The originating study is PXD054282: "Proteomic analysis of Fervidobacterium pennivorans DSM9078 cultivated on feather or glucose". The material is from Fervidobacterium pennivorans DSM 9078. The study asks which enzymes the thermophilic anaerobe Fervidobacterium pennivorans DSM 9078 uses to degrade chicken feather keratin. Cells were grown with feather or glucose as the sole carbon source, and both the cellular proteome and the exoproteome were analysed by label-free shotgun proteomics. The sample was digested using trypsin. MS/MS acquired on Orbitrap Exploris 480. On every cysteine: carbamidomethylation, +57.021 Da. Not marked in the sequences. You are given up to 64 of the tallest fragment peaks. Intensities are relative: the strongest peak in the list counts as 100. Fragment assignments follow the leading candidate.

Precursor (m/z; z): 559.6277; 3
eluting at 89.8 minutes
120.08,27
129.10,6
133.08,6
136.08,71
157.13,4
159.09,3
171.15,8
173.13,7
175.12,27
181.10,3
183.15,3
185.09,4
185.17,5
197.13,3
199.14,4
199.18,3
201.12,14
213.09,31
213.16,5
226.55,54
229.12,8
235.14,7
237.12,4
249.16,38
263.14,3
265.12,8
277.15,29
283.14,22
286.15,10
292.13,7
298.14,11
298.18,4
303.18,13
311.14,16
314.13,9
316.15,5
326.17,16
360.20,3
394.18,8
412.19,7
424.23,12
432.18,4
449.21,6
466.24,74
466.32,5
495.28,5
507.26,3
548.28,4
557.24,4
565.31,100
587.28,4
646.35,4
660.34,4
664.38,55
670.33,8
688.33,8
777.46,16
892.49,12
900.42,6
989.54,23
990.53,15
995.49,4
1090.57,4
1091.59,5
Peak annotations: {"175.12": "y1", "303.18": "y2", "466.24": "y3", "565.31": "y4", "664.38": "y5", "777.46": "y6", "892.49": "y7", "989.54": "y8", "495.28": "y8 2+", "277.15": "b2", "424.23": "b3", "587.28": "b4", "688.33": "b5", "900.42": "b7", "286.15": "y2-NH3", "449.21": "y3-NH3", "548.28": "y4-NH3", "670.33": "b5-H2O", "995.49": "b8-H2O", "249.16": "a2", "660.34": "a5", "171.15": "VV-CO internal", "185.09": "PD-CO internal", "185.17": "IV-CO internal", "199.14": "VV internal", "201.12": "DI-CO internal", "213.09": "PD internal", "213.16": "IV internal", "229.12": "DI internal", "235.14": "VY-CO internal", "237.12": "YT-CO internal", "263.14": "VY internal", "265.12": "YT internal", "283.14": "YF-CO internal", "292.13": "YQ internal", "311.14": "YF internal", "314.13": "TPD internal", "326.17": "PDI internal", "394.18": "FYT-H2O internal", "412.19": "FYT internal", "120.08": "immonium F", "136.08": "immonium Y"}
Rank 1: LYFYTPDIVVYQR 99%
PTMs: none; Calculated monoisotopic mass: 1675.8610 Da; Share of listed intensity explained: 82%; Bonds covered: 11 of 12; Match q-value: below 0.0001; Species: Fervidobacterium pennivorans